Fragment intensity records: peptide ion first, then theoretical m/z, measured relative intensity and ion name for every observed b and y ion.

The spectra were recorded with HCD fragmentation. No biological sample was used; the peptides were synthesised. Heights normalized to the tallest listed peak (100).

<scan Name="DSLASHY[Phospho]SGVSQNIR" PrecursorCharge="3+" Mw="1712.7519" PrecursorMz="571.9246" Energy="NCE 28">
<mz_values>175.119 203.066 288.203 309.172 316.150 402.246 530.305 592.735 617.337 620.777 664.293 699.812 716.405 756.354 773.426 854.308 860.458 998.362 1097.430 1103.488</mz_values>
<intensity_values>10 16 3 15 6 23 23 2 92 24 41 100 7 52 14 3 11 42 11 14</intensity_values>
<ann>"y1" "b2" "y2" "y5^2" "b3" "y3" "y4" "b11^2" "y5" "y10^2" "y11^2" "y12^2" "y6" "y13^2" "y7" "b7" "y8" "b9" "b10" "y9"</ann>
</scan>

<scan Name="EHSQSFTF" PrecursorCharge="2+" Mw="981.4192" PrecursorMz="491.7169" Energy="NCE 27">
<mz_values>166.086 267.109 267.134 285.119 354.141 358.654 409.177 482.199 569.231 716.300 817.348</mz_values>
<intensity_values>100 12 53 3 5 1 12 9 23 35 29</intensity_values>
<ann>"y1" "b2" "y2" "b5^2" "b3" "b6^2" "b7^2" "b4" "b5" "b6" "b7"</ann>
</scan>

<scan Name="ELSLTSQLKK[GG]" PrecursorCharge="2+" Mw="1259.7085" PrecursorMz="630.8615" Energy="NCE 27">
<mz_values>243.134 261.156 330.166 389.251 409.740 443.250 466.282 500.787 502.335 509.798 544.298 566.340 630.393 717.425 759.388 818.473 872.472 931.557 1000.567 1018.589 1131.673</mz_values>
<intensity_values>23 20 20 24 4 3 5 11 19 18 7 3 18 72 3 100 3 24 5 67 1</intensity_values>
<ann>"b2" "y1" "b3" "y2" "y6^2" "b4" "y7^2" "b9^2" "y3" "y8^2" "b5" "y9^2" "y4" "y5" "b7" "y6" "b8" "y7" "b9" "y8" "y9"</ann>
</scan>

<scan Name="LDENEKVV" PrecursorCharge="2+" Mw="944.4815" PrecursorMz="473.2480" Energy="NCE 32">
<mz_values>118.086 217.155 229.118 345.250 358.161 472.204 474.292 588.335 601.246 717.378 729.341 828.410 832.405</mz_values>
<intensity_values>53 23 100 40 10 10 14 24 23 41 14 29 77</intensity_values>
<ann>"y1" "y2" "b2" "y3" "b3" "b4" "y4" "y5" "b5" "y6" "b6" "b7" "y7"</ann>
</scan>